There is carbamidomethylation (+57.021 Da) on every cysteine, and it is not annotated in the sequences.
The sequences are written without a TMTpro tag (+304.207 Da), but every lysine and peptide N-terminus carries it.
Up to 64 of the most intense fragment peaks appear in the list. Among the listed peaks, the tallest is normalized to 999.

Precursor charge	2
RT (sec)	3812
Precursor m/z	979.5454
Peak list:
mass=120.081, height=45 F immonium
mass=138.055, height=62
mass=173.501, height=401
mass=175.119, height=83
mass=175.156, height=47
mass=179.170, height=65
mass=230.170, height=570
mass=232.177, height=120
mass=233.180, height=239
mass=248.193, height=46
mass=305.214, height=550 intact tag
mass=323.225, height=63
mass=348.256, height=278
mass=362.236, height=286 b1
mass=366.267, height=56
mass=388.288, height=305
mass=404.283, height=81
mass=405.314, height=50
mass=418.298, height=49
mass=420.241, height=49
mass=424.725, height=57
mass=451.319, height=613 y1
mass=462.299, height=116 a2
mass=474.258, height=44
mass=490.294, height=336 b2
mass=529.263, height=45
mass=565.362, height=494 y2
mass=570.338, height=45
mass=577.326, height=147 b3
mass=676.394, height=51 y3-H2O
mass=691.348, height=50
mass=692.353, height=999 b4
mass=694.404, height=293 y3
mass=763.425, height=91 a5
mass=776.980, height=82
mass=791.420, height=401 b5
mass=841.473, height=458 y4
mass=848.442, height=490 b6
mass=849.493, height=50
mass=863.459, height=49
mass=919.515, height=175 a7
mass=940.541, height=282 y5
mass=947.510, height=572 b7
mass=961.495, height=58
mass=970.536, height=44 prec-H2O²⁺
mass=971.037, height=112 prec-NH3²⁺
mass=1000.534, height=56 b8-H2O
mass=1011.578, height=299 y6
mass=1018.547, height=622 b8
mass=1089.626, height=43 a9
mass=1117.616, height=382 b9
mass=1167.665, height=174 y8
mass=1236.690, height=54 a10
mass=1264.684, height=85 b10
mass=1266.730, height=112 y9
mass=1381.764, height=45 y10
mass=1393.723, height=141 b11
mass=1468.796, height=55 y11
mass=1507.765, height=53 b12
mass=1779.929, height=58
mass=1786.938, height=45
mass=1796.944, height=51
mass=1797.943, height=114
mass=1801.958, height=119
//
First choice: GQSDVGVAVFENK
Confidence in the match: secure
Modified residues: only the fixed ones | Elemental formula: C74[13C]14H142N18[15N]4O27 | Calculated mass: 1957.0766 Da | Intensity explained: 72% | Bonds covered: 12 of 12 | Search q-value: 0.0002 | Stretches of unproven order: none

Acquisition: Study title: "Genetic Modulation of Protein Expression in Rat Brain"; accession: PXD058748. This sample is of Rattus norvegicus origin. The proteins had been digested by trypsin. These are HCD spectra acquired on Orbitrap Fusion.